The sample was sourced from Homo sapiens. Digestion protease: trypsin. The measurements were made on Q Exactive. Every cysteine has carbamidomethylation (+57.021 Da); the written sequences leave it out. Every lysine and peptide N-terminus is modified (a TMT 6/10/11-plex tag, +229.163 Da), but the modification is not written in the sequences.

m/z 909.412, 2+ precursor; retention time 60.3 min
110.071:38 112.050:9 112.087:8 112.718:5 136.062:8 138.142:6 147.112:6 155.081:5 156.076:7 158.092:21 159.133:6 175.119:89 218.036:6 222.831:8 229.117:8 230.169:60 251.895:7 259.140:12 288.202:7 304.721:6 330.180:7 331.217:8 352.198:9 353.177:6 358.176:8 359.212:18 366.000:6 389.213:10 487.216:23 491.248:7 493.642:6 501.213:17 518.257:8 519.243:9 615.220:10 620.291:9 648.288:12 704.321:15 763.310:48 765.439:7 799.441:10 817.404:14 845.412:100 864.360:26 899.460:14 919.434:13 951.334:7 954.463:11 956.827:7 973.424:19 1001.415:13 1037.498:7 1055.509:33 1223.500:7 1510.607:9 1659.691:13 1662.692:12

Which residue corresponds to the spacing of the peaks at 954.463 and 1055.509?
The difference is 101.046, which corresponds to threonine (T), residue mass 101.048.

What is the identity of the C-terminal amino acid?
The residue is arginine (R).

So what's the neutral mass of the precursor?
Mass (neutral) 1816.809 Da, computed as (m/z − 1.00728) × 2.

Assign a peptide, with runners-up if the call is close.
ECEDTHLGEEVDR
How sure: firm, 99%

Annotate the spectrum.
ion	m/z
immonium H	110.071
immonium R-NH3	112.087
y1-NH3	158.092
y1	175.119
EV internal	229.117
cleaved tag	230.169
a1	331.217
THL internal	352.198
b1	359.212
y3	389.213
a2	491.248
b6++	501.213
y4	518.257
b2	519.243
a3	620.291
b3	648.288
y6	704.321
b4	763.310
y7	817.404
b5	864.360
y8	954.463
a6	973.424
b6	1001.415
y9-H2O	1037.498
y9	1055.509

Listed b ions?
b1, b2, b3, b4, b5 and b6.

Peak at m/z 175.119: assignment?
m/z 175.119 is identified as y1, representing the last residue (R), charge 1+.